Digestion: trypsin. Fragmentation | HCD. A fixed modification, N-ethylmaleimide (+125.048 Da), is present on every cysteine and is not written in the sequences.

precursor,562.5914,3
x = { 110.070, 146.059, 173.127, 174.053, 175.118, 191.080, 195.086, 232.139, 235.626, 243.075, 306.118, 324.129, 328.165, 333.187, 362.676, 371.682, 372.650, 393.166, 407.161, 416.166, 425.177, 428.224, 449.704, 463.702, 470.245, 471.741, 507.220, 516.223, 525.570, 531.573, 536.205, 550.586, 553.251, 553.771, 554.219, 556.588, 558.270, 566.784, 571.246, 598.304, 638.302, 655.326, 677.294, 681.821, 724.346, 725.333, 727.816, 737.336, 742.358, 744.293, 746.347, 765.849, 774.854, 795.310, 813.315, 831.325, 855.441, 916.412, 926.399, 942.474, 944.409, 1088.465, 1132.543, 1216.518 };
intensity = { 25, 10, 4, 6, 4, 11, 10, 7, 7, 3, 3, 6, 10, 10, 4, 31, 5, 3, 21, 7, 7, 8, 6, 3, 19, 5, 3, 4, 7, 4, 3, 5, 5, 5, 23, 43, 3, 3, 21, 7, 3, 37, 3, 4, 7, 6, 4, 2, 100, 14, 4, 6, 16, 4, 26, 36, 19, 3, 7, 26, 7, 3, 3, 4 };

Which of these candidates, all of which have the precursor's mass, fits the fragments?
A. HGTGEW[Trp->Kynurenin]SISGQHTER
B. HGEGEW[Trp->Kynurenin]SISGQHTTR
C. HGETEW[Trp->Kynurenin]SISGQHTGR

Selected: C, HGETEW[Trp->Kynurenin]SISGQHTGR. In terms of matched b and y ions, the counts are 4 for A, 7 for B and 32 for C.

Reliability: 90%
Peak annotations: 742.358 [y(7)], 556.588 [precursor-H2O(3+)], 655.326 [y(6)], 831.325 [b(7)], 371.682 [y(7)(2+)], 813.315 [b(7)-H2O], 942.474 [y(9)], 110.070 [immonium H], 554.219 [b(5)], 470.245 [y(4)], 855.441 [y(8)], 774.854 [y(14)(2+)], 744.293 [b(6)], 195.086 [b(2)], 333.187 [y(3)], 328.165 [y(6)(2+)], 428.224 [y(8)(2+)], 425.177 [b(4)], 926.399 [b(8)-H2O], 944.409 [b(8)], 598.304 [y(5)], 416.166 [b(7)(2+)], 235.626 [y(4)(2+)], 724.346 [y(7)-H2O], 232.139 [y(2)], 725.333 [y(7)-NH3], 765.849 [y(14)-H2O(2+)], 324.129 [b(3)], 372.650 [b(6)(2+)], 471.741 [y(9)(2+)], 516.223 [b(9)(2+)], 681.821 [y(12)(2+)], 746.347 [y(13)(2+)], 362.676 [y(7)-H2O(2+)], 1216.518 [b(11)], 727.816 [b(13)(2+)], 175.118 [y(1)], 677.294 [b(12)(2+)], 536.205 [b(5)-H2O], 638.302 [y(6)-NH3], 916.412 [a(8)], 507.220 [b(9)-H2O(2+)], 306.118 [b(3)-H2O], 463.702 [b(8)-H2O(2+)], 1132.543 [y(10)], 1088.465 [b(10)], 737.336 [y(13)-H2O(2+)]